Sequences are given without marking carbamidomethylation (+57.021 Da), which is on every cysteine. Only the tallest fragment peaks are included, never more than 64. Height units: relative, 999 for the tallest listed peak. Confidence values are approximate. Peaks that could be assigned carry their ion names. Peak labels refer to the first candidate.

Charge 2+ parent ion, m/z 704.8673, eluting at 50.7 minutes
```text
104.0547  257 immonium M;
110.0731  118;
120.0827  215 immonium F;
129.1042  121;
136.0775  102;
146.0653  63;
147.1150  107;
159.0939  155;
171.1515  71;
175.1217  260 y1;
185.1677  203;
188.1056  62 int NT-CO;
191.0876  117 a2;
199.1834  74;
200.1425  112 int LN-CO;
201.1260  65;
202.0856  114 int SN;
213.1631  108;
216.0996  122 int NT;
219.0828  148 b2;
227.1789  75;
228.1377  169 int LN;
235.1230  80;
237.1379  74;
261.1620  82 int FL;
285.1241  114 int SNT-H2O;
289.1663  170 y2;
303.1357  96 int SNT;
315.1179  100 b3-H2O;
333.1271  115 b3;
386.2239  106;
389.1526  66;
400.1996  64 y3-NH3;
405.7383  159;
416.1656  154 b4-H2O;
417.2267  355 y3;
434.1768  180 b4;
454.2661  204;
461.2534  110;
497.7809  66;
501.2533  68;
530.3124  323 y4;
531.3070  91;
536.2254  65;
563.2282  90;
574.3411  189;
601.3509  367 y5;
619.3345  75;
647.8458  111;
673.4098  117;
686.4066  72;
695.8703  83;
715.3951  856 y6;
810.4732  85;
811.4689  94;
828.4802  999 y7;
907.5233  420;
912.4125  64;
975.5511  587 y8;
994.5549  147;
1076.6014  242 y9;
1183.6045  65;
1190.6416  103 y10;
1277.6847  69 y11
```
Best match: MSNTFLNAIQNR
Probability correct: 0.99
Modifications: none | Monoisotopic mass: 1407.6929 Da | Explained intensity: 62% | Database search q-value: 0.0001 | Observed mass: 1407.720 Da | Order taken from the database: none

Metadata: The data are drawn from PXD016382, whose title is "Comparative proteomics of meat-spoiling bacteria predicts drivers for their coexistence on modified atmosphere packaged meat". Experimental condition: material: bacterial cells; medium: meat simulation medium; time: exponential growth phase. Protease: trypsin. The mass spectrometer used was Q Exactive HF-X, with HCD as the fragmentation method.